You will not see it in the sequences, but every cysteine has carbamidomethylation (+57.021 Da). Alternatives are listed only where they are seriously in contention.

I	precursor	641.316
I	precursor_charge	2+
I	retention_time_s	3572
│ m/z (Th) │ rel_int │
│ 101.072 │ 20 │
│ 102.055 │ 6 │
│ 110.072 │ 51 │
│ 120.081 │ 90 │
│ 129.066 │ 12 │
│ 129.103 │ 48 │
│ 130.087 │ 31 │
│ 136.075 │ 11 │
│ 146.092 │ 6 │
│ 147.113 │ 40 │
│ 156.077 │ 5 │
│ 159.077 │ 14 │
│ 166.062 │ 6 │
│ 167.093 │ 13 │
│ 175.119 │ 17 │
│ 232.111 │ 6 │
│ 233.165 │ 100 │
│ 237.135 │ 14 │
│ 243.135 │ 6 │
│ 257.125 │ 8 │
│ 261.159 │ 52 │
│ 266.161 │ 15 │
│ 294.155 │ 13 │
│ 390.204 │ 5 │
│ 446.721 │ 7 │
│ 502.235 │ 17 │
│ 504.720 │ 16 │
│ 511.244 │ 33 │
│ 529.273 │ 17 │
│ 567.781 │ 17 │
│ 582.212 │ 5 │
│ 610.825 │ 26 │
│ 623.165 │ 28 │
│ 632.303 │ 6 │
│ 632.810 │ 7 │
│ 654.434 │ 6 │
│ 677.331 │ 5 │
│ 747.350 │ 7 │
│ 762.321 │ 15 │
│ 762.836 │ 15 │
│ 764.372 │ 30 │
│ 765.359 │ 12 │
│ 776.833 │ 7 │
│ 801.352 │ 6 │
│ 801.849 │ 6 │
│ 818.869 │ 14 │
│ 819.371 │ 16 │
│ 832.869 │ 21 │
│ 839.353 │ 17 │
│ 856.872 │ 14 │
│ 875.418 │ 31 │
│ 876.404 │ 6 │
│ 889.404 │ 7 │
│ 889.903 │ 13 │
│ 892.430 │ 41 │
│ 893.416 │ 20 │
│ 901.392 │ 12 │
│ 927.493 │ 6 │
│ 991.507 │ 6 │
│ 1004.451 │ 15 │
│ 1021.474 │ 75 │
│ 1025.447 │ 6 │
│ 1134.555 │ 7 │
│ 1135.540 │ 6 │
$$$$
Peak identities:
147.113  y1
677.331  y5
764.372  y6
1134.555  y9
567.781  y9^2+
261.159  b2
390.204  b3
892.430  b7
446.721  b7^2+
1021.474  b8
511.244  b8^2+
129.103  y1-H2O
130.087  y1-NH3
529.273  y4-NH3
747.350  y6-NH3
875.418  b7-NH3
1004.451  b8-NH3
502.235  b8-H2O^2+
233.165  a2
632.303  p-H2O^2+
632.810  p-NH3^2+
243.135  int(LE)
101.072  imm. Q
102.055  imm. E
120.081  imm. F
What it could be:
1. FLEQSMRENK: high
PTMs: none; Formula: C54H88N16O18S; Calculated monoisotopic mass: 1280.6183 Da; Source protein: Rho guanine nucleotide exchange factor 17 (ARHGEF17, Q96PE2); Precursor neutral mass: 1280.617 Da

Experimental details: The biological source of the sample is Homo sapiens. Sample details: material: cells; extract: HLA class I bound peptides (immunoprecipitation); fraction: SCX fraction 3. Ions fragmented via HCD.